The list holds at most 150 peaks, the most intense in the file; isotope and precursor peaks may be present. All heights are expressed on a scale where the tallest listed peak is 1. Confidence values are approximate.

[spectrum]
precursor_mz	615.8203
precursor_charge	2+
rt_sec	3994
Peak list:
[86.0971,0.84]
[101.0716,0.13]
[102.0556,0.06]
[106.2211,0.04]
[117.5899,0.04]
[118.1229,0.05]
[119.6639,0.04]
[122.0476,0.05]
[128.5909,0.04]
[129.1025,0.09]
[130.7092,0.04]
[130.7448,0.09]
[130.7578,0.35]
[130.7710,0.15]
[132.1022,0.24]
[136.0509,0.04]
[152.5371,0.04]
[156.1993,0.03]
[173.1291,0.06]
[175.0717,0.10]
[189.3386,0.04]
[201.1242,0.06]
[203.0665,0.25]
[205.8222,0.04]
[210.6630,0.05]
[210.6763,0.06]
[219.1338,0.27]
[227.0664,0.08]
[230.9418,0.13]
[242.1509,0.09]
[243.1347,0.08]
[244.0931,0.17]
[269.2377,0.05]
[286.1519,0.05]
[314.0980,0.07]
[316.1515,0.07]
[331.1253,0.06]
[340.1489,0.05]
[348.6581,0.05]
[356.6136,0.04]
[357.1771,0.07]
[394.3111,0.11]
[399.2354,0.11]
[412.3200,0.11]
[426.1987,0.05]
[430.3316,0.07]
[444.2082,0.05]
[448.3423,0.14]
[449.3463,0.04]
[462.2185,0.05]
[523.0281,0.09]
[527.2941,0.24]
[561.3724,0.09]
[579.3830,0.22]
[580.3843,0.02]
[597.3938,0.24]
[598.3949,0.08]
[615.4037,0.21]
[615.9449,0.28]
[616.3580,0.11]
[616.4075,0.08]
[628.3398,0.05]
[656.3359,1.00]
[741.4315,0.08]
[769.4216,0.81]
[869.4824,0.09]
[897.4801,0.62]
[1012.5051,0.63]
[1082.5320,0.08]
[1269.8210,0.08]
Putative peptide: RELQELQDSL (confidence 99%)
Calculated monoisotopic mass: 1229.6252 Da | Mass error: +0.7 ppm | Explained intensity: 62% | Bond coverage: 8 of 9 | Neutral mass: 1229.626 Da | Order taken from the database: R1-E2
Explained peaks: 656.34 -> b5 | 86.10 -> Imm-L/I | 769.42 -> b6 | 1012.51 -> b8 | 897.48 -> b7 | 219.13 -> y2 | 203.07 -> internal DS | 527.29 -> b4 | 132.10 -> y1 | 244.09 -> internal QD | 101.07 -> Imm-Q | 399.24 -> b3 | 175.07 -> internal DS-CO | 869.48 -> a7 | 242.15 -> internal LQ | 741.43 -> a6 | 243.13 -> internal EL | 316.15 -> y3-H2O | 357.18 -> internal LQD | 201.12 -> y2-H2O | 331.13 -> internal QDS | 102.06 -> Imm-E | 628.34 -> a5 | 286.15 -> b2 | 462.22 -> y4 | 444.21 -> y4-H2O

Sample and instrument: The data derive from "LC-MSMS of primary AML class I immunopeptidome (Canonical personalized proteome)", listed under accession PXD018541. Organism of origin: Homo sapiens. Sample details: material: leukemic blasts; clinical group: acute myeloid leukemia; extract: MHC class I peptides. No protease was added before measurement. Acquisition was done on Q Exactive HF.